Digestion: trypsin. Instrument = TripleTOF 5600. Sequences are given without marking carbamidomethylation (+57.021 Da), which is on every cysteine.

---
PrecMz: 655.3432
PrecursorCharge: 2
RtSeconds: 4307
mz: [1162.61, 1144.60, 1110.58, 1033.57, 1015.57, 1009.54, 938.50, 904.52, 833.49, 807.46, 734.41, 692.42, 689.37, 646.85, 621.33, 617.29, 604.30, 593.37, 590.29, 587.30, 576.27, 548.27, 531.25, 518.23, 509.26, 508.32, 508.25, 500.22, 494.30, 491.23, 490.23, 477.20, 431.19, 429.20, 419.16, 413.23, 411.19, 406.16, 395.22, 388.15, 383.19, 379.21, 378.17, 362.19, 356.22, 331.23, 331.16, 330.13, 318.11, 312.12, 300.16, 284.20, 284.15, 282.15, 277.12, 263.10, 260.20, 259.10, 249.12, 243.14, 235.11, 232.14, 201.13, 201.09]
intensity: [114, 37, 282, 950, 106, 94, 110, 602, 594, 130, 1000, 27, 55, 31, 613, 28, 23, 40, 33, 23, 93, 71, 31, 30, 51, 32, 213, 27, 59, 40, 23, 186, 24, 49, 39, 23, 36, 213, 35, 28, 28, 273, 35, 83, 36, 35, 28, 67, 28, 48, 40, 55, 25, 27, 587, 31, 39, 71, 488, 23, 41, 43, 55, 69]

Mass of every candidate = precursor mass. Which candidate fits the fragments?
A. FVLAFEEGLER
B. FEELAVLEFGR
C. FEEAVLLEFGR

Choice C (FEEAVLLEFGR). Looking at matched b and y ions, we get 1 for A, 10 for B and 13 for C.

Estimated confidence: 99%
What each peak is: 734.41 -> y6; 1033.57 -> y9; 621.33 -> y5; 904.52 -> y8; 833.49 -> y7; 277.12 -> b2; 249.12 -> a2; 379.21 -> y3; 406.16 -> b3; 508.25 -> y4; 477.20 -> b4; 1162.61 -> y10; 1015.57 -> y9-H2O; 576.27 -> b5; 362.19 -> y3-NH3; 201.09 -> int. EA; 330.13 -> int. EEA; 284.20 -> int. AVL; 312.12 -> int. EEA-H2O; 232.14 -> y2; 300.16 -> int. EAV; 491.23 -> y4-NH3; 1144.60 -> y10-H2O; 356.22 -> int. LLE; 378.17 -> a3; 388.15 -> b3-H2O; 282.15 -> int. EAV-H2O; 604.30 -> y5-NH3